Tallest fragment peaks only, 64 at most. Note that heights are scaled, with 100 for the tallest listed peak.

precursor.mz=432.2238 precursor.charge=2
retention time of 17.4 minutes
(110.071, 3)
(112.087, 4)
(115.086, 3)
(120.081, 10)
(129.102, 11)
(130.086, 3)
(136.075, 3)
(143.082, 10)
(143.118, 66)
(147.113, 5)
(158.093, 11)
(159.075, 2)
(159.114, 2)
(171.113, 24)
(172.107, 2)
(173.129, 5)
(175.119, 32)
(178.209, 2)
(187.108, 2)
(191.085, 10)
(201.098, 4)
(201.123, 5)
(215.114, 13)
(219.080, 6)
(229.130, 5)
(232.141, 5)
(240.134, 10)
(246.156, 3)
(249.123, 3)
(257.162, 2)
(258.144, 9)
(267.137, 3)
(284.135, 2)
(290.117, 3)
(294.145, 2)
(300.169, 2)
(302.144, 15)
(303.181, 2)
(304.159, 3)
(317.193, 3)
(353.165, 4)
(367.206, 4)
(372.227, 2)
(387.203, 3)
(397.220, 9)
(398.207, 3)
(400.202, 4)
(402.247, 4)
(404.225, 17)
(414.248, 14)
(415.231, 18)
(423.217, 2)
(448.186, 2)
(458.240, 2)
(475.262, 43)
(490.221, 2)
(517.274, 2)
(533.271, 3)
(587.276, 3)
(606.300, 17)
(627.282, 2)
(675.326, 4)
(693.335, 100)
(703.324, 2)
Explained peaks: 175.119 is y1 +R; 246.156 is y2 +A; 317.193 is y3 +A; 404.225 is y4 +S; 475.262 is y5 +A; 606.300 is y6 +M; 693.335 is y7 +S; 171.113 is b2 +AV; 258.144 is b3 +S; 158.093 is y1-NH3; 229.130 is y2-NH3; 300.169 is y3-NH3; 387.203 is y4-NH3; 458.240 is y5-NH3; 675.326 is y7-H2O; 240.134 is b3-H2O; 143.118 is a2; 423.217 is parent-H2O 2+; 115.086 is int. AA-CO; 143.082 is int. AA; 159.075 is int. AS; 159.114 is int. VS-CO; 187.108 is int. VS; 191.085 is int. SM-CO; 219.080 is int. SM; 290.117 is int. SMA; 112.087 is imm R-NH3
Assignment: AVSMASAAR
Certainty: high, 99%
Competing matches: nothing close
Modified residues: none
Mass error: -0.0 ppm
Neutral mass: 862.433 Da

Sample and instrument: Recorded for this sample: run type: standard. The fragments were produced by HCD. Source: synthetic peptides.